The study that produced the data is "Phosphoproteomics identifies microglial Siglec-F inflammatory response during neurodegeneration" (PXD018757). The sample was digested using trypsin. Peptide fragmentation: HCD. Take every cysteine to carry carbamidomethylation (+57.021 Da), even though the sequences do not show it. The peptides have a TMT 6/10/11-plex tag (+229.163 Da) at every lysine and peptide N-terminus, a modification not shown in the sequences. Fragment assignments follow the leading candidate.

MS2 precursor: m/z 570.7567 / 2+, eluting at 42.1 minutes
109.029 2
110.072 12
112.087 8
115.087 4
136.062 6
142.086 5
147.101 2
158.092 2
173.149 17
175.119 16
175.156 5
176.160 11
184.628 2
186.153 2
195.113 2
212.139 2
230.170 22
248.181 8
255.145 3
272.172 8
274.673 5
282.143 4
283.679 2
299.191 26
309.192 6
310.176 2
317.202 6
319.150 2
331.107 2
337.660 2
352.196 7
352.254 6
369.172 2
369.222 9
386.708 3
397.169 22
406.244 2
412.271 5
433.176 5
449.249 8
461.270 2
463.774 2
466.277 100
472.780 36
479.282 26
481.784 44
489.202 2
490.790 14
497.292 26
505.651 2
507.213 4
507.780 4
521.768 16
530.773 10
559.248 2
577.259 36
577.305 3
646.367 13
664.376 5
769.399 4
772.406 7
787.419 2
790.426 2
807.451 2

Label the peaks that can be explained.
mz,ion
175.119,y1 +R
272.172,y2 +P
369.222,y3 +P
466.277,y4 +P
397.169,b1 +S(+79.97)
158.092,y1-NH3
255.145,y2-NH3
352.196,y3-NH3
449.249,y4-NH3
646.367,y6-H3PO4
577.259,b3-H3PO4
369.172,a1
521.768,prec-H3PO4++
112.087,R-NH3 immonium
230.170,whole tag

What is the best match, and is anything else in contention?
{"S(+79.97)PT(+79.97)PPPR": "near certain"}